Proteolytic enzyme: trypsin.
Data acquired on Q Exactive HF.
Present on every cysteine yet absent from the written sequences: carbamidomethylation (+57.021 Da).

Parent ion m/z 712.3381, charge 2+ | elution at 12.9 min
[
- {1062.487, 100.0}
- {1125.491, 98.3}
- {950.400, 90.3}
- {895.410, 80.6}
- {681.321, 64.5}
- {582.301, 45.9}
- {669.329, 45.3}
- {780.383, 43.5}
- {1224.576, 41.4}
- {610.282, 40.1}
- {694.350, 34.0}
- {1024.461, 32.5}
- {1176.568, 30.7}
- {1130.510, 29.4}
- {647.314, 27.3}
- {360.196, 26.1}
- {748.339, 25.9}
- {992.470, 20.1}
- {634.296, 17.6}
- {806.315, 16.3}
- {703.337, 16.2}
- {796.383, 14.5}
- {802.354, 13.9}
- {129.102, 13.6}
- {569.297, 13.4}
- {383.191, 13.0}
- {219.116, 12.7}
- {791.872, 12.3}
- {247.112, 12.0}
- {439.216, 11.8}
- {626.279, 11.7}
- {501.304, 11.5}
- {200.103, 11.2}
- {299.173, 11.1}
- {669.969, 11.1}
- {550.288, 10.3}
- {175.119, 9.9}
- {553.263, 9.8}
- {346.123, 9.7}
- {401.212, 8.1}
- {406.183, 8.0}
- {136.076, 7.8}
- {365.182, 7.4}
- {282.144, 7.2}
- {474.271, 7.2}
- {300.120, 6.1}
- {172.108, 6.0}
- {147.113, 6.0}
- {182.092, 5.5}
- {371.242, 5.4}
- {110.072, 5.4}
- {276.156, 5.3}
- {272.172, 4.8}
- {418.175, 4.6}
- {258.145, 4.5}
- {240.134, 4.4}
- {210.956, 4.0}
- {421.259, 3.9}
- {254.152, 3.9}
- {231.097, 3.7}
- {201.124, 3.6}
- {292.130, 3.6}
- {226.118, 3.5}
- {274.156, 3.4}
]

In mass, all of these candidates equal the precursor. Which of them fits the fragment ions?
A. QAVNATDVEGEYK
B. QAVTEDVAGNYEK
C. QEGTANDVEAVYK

Answer: B
Tally of matched b and y ions: 6 for A, 12 for B and 1 for C.

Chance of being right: 0.99
Identified fragments: {"895.410": "y8", "681.321": "y6", "780.383": "y7", "1224.576": "y11", "610.282": "y5", "1024.461": "y9", "1130.510": "b11-H2O", "703.337": "precursor-H2O 2+", "796.383": "b8-H2O", "129.102": "y1-H2O", "383.191": "b4-NH3", "439.216": "y3", "626.279": "b6-H2O", "200.103": "b2", "299.173": "b3", "553.263": "y4", "346.123": "internal-TED", "136.076": "imm(Y)", "282.144": "b3-NH3", "172.108": "a2", "147.113": "y1", "182.092": "b2-H2O", "276.156": "y2", "258.145": "y2-H2O", "231.097": "internal-TE", "201.124": "internal-VT"}